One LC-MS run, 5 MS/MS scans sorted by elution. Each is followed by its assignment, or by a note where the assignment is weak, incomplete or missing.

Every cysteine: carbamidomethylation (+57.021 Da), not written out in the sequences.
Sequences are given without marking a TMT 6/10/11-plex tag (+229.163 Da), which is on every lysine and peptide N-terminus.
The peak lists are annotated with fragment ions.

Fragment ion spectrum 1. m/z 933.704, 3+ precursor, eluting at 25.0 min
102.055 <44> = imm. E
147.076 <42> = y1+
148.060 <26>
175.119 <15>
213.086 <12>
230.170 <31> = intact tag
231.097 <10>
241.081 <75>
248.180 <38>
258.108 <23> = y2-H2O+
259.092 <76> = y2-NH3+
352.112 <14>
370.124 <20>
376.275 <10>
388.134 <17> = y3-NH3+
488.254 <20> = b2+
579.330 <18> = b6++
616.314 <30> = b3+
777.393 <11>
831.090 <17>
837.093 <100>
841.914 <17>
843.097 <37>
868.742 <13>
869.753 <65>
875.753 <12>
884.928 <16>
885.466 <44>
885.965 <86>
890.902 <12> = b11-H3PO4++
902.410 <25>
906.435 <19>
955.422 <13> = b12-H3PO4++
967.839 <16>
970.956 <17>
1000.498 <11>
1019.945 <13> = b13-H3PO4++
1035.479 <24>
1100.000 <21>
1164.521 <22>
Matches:
1. EEQPSKS(ph)S(ph)EEEEEEEEEQ | 70%
2. EEQPS(ph)KSS(ph)EEEEEEEEEQ | 10%
3. EEQPS(ph)KS(ph)SEEEEEEEEEQ | 10%
From protein: High mobility group protein HMG-I/HMG-Y (hmga1a, Q6NV11)

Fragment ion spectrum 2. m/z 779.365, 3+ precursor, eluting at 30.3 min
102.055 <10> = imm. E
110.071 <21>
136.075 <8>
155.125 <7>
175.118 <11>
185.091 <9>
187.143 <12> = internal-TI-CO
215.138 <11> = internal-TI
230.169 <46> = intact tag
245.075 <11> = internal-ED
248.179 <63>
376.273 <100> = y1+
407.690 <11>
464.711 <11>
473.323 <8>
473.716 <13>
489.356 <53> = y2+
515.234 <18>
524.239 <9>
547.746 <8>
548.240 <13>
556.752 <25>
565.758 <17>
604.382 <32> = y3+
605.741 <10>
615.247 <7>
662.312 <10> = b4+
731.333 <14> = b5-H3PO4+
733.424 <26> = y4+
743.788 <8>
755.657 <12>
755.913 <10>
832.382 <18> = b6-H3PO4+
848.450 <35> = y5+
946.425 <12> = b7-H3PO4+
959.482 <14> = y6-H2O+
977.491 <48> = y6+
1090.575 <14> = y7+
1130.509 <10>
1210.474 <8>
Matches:
1. ESSES(ph)TNTTIEDEDIK | 75%
2. ESSEST(ph)NTTIEDEDIK | 10%
3. ESS(ph)ESTNTTIEDEDIK | 5%
From protein: Calcium/calmodulin-dependent protein kinase type II delta 1 chain (camk2d1, Q6DEH3)

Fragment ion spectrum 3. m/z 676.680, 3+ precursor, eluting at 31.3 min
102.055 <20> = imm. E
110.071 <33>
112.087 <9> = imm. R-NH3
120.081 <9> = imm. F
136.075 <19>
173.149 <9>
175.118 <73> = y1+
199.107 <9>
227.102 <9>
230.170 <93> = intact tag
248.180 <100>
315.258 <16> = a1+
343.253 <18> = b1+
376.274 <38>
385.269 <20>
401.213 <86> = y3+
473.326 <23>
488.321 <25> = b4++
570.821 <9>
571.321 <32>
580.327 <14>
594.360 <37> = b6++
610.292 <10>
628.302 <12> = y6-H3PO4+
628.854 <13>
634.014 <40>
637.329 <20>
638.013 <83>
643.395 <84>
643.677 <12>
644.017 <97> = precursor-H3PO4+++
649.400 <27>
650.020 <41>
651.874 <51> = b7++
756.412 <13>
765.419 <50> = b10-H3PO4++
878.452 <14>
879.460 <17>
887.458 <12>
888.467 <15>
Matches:
1. IQFKPDDGST(ph)PER | 45%
2. IQFKPDDGS(ph)TPER | 15%

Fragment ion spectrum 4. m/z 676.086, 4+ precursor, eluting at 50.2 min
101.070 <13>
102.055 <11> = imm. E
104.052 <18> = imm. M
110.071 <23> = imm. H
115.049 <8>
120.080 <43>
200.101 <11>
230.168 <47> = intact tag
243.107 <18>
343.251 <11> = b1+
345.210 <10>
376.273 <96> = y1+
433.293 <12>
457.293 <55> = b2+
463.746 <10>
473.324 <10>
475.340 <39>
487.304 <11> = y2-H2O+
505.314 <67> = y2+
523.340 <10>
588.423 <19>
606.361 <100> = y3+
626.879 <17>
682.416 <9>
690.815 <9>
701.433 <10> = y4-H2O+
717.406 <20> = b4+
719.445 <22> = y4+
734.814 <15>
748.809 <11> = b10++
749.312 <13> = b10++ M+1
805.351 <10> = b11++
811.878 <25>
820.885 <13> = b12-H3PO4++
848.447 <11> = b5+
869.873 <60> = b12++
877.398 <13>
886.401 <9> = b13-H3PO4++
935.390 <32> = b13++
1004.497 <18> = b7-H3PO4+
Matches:
1. INPYMSS(ph)PCHIEMILTEK | 75%
2. INPYMS(ph)SPCHIEMILTEK | 25%
From protein: Large ribosomal subunit protein uL22 (rpl17, Q7T1K0)

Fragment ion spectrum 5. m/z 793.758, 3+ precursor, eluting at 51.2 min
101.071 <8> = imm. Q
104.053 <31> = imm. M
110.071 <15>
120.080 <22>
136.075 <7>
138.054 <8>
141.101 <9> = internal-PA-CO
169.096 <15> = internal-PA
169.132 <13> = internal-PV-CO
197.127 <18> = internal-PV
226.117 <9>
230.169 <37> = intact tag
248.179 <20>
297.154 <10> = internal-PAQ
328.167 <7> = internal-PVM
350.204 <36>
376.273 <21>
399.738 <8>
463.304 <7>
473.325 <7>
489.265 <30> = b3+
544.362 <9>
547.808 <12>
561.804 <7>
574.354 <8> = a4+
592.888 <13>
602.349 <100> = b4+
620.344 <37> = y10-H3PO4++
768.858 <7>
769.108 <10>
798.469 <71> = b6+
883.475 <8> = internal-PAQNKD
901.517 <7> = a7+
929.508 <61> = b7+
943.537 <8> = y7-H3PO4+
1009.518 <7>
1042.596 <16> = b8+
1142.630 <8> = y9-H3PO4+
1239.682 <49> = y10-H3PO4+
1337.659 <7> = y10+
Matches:
1. MGAIPVMIPAQNKDGS(ph)IV | 90%
Formula: C96[13C]8H178N23[15N]2O31PS2 | Calculated monoisotopic mass: 2378.2509 Da | Bond coverage: 5 of 17 | From protein: Coxsackievirus and adenovirus receptor homolog (cxadr, Q90Y50)

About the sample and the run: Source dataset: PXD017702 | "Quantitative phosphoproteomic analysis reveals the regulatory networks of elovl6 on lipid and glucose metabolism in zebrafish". The sample derives from Danio rerio. Sample conditions: material: liver; extract: IMAC phosphopeptide enrichment; tmt mix: wild type and elovl6 knockout livers. The peptides come from proteins digested with trypsin. For these measurements the instrument was Q Exactive Plus and fragmentation was done by HCD.